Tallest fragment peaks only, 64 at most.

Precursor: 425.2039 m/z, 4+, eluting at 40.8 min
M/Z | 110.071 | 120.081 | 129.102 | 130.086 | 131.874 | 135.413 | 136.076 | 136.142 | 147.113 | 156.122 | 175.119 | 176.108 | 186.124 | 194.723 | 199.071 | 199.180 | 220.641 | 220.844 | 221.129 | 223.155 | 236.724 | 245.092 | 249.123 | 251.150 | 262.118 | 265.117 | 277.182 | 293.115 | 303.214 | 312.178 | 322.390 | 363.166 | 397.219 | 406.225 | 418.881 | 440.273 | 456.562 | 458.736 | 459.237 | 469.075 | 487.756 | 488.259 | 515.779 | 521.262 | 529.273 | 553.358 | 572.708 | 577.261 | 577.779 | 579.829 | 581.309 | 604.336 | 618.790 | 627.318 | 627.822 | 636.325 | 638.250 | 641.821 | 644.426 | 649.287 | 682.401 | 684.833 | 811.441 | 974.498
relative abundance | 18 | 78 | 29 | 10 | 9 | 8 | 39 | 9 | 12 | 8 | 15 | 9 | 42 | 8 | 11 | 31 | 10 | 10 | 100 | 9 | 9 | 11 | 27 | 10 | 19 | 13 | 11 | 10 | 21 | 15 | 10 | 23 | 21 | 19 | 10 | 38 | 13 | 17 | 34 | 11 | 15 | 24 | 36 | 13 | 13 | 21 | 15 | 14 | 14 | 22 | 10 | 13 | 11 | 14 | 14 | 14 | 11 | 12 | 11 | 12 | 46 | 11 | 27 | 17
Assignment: TFNVDM[Oxidation]YEEIHRK
Reliability: almost certain
Competing matches: none
Theoretical neutral mass: 1696.7879 Da | Intensity explained: 55% | Bonds covered: 11 of 12 | From protein: COP9 signalosome complex subunit 1 (GPS1, Q13098) | Residues the ladder does not order: T1-F2
Fragment assignments: a2+ (221.129); immonium F (120.081); y5+ (682.401); immonium Y (136.076); y3+ (440.273); y1-H2O+ (129.102); b2+ (249.123); y6+ (811.441); b3+ (363.166); y2+ (303.214); y6-H2O++ (397.219); y4+ (553.358); y6++ (406.225); internal FN (262.118); immonium H (110.071); y7+ (974.498); y7++ (487.756); b5+ (577.261); internal YE-CO (265.117); y1+ (147.113); y9++ (618.790); y4++ (277.182); internal IH (251.150); internal YE (293.115); y1-NH3+ (130.086); y3++ (220.641); internal IH-CO (223.155)

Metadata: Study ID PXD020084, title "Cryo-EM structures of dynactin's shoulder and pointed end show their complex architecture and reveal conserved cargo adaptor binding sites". The specimen is from Homo sapiens. Purified dynactin crosslinked with BS3, acetone precipitated, reduced, alkylated, Lys-C/trypsin digested; crosslinks enriched by SCX or peptide SEC fractionation; nanoLC on 50 cm EASY-Spray column, Orbitrap Fusion Lumos data-dependent acquisition. Conditions of this sample: run type: fraction series; material: purified dynactin complex from brain; treatment: BS3 crosslinking; dose: 1.5 mM BS3; time: 2 hours crosslinking at 4 °C; extract: strong cation exchange crosslink enrichment; fraction: SCX fractions 22-23. Protein cleavage by trypsin. The peptides were measured on Orbitrap Fusion Lumos.